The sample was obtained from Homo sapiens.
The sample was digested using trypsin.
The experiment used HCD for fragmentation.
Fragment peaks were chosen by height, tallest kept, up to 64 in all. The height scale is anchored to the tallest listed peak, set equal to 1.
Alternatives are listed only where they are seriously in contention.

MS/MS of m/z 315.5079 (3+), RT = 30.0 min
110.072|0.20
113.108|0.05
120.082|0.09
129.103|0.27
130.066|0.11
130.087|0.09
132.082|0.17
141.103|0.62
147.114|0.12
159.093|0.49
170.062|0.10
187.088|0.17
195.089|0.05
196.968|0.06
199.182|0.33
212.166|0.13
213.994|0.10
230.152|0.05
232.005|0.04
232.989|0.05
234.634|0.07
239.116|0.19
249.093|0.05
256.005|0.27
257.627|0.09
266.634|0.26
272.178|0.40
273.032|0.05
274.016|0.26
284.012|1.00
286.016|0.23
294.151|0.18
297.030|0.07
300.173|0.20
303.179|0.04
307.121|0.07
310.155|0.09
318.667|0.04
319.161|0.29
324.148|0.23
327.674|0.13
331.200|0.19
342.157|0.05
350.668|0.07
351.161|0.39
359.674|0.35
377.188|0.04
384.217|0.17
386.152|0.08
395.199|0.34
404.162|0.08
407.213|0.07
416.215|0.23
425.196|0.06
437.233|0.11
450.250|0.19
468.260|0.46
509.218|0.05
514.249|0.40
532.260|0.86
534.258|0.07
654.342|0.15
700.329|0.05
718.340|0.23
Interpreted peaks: 147.114 -> y1 +K, 294.151 -> y2 +M(ox), 395.199 -> y3 +T, 532.260 -> y4 +H, 266.634 -> y4++, 718.340 -> y5 +W, 359.674 -> y5++, 416.215 -> y6++ +L, 129.103 -> y1-H2O, 130.087 -> y1-NH3, 230.152 -> y2-CH4SO, 331.200 -> y3-CH4SO, 377.188 -> y3-H2O, 468.260 -> y4-CH4SO, 514.249 -> y4-H2O, 234.634 -> y4-CH4SO++, 257.627 -> y4-H2O++, 654.342 -> y5-CH4SO, 700.329 -> y5-H2O, 327.674 -> y5-CH4SO++, 350.668 -> y5-H2O++, 351.161 -> y5-NH3++, 384.217 -> y6-CH4SO++, 407.213 -> y6-H2O++, 199.182 -> a2, 386.152 -> int HTM(ox), 425.196 -> int WHT, 437.233 -> int LWH, 110.072 -> imm(H), 159.093 -> imm(W)
Call: ILWHTM(ox)K [99%]
PTMs: oxidation on M6
Calculated mass: 943.4950 Da
Bonds covered: 6 of 6
Source protein: E3 SUMO-protein ligase RanBP2 (RANBP2, P49792)
Species: Homo sapiens
Neutral mass: 943.502 Da
Stretches of unproven order: none